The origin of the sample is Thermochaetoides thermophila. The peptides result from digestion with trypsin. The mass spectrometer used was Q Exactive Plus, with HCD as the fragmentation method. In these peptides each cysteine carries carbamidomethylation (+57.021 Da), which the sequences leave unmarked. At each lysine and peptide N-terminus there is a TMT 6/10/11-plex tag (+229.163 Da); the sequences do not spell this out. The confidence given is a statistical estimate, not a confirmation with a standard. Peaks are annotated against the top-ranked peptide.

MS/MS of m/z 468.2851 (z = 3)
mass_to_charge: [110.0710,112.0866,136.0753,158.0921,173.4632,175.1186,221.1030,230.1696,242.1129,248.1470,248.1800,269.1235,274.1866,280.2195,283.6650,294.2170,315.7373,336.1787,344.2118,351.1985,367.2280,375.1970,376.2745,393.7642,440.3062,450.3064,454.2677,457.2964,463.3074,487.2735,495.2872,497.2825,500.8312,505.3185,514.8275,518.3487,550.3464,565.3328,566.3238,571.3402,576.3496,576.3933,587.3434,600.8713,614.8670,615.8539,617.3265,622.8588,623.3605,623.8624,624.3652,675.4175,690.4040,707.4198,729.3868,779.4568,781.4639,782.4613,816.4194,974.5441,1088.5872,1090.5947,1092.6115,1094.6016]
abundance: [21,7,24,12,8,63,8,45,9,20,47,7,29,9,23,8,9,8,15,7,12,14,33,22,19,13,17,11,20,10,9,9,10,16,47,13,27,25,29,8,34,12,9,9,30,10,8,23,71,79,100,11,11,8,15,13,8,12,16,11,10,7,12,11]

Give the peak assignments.
y1 (175.1186) | y3 (375.1970) | y5 (617.3265) | y7 (816.4194) | b1^2 (294.2170) | b3^2 (393.7642) | b4^2 (450.3064) | b5^2 (514.8275) | b6^2 (550.3464) | b7^2 (614.8670) | y1-NH3 (158.0921) | immonium R-NH3 (112.0866) | tag ion (230.1696)

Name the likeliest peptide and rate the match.
1. KAQLEAER, 0.99

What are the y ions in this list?
y1, y3, y5 and y7.

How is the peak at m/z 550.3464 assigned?
m/z 550.3464 is identified as b6^2, representing the first 6 residues (KAQLEA), charge 2+.

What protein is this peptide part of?
Putative pre-mRNA splicing protein (CTHT_0029350, G0S847, Chaetomium thermophilum), residues 212 to 219.